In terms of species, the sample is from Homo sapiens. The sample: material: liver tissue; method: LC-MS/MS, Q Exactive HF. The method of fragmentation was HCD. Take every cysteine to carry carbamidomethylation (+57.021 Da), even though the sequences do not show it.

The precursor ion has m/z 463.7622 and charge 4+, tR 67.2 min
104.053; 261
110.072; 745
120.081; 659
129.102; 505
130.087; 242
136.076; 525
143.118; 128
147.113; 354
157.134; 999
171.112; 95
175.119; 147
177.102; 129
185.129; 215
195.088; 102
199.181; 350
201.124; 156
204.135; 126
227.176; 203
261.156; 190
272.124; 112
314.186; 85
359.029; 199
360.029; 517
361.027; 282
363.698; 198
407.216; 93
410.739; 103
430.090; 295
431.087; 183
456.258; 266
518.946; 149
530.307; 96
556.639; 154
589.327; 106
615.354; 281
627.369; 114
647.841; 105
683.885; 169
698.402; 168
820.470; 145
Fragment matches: y1 +K = 147.113 | y2 +G = 204.135 | y3 +G = 261.156 | y10^2 = 530.307 | y12^2 +GI = 615.354 | y13^2 +H = 683.885 | y13^3 = 456.258 | y15^3 +GM = 518.946 | y16^3 +L = 556.639 | b2 +AI = 185.129 | y1-H2O = 129.102 | y1-NH3 = 130.087 | a2 = 157.134 | LG-CO internal = 143.118 | LG internal = 171.112 | HG internal = 195.088 | IL-CO internal = 199.181 | IL internal = 227.176 | Imm-M = 104.053 | Imm-H = 110.072 | Imm-F = 120.081
Candidate: AILGMHGIFDRPVAIGGK, 0.90
Modifications: none; Mass error: +0.4 ppm; Explained intensity: 63%; Bonds covered: 8 of 17; Protein's organism: Homo sapiens; Neutral mass: 1851.020 Da; Stretches of unproven order: A1-I2, G4-M5, G7-I8, F9-I15